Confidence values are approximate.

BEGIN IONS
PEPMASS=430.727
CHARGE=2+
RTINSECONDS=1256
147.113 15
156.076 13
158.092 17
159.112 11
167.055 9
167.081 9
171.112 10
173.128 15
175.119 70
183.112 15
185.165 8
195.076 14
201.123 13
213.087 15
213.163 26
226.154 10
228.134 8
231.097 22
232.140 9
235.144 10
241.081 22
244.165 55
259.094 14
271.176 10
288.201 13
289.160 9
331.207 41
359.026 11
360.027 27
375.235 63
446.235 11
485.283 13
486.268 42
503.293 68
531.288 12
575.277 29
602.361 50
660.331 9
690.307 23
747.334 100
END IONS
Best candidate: EEVQSLR
Confidence in the match: high, 99%
Runners-up: none close
PTMs: none
Calculated monoisotopic mass: 859.4399 Da
Intensity explained: 48%
Backbone bonds with an ion: 5 of 6
Protein match: Nuclear mitotic apparatus protein 1 (NUMA1, Q14980)
Taxon: Homo sapiens
Residues the ladder does not order: none
Peak labels: 158.092 -> y1-NH3; 173.128 -> internal SL-CO; 175.119 -> y1; 183.112 -> internal SL-H2O; 201.123 -> internal SL; 228.134 -> internal VQ; 231.097 -> a2; 241.081 -> b2-H2O; 259.094 -> b2; 271.176 -> y2-NH3; 288.201 -> y2; 375.235 -> y3; 485.283 -> y4-H2O; 486.268 -> y4-NH3; 503.293 -> y4; 602.361 -> y5

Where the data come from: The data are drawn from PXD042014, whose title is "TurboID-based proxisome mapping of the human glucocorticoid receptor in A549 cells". The biological material was derived from Homo sapiens. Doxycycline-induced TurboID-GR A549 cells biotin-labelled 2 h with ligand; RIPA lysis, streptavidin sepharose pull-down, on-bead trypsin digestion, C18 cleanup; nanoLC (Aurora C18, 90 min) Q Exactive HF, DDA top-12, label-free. Experimental condition: strain: A549; material: cells; extract: streptavidin pull-down of biotinylated proteins. Proteins were subjected to digestion with trypsin. Fragmentation was carried out by HCD, with Q Exactive HF as the instrument.